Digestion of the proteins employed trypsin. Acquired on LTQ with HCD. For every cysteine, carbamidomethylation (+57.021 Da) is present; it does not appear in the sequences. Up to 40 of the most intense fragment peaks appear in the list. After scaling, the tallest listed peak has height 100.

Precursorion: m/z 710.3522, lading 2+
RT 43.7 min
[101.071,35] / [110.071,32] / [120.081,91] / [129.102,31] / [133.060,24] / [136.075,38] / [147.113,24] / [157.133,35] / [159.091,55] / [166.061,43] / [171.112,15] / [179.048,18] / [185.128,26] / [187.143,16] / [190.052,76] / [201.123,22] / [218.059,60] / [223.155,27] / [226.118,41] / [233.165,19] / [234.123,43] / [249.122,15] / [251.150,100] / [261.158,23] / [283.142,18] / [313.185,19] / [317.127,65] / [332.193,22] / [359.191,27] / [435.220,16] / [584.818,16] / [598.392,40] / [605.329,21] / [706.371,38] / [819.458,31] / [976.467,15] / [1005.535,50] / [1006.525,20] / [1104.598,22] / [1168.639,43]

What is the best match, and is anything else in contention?
ALQMSEWLEANK, probability 99%

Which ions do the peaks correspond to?
159.091 -> imm(W), 157.133 -> a2, 101.071 -> imm(Q), 129.102 -> y1-H2O, 185.128 -> b2, 147.113 -> y1, 261.158 -> y2, 332.193 -> y3, 313.185 -> b3, 976.467 -> y8

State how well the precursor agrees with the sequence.
Theory gives m/z 710.3505; the error is then +2.4 ppm.

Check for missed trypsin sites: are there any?
Zero.

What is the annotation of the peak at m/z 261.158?
Peak m/z 261.158 -> y2: the last 2 residues (NK), charge 1+.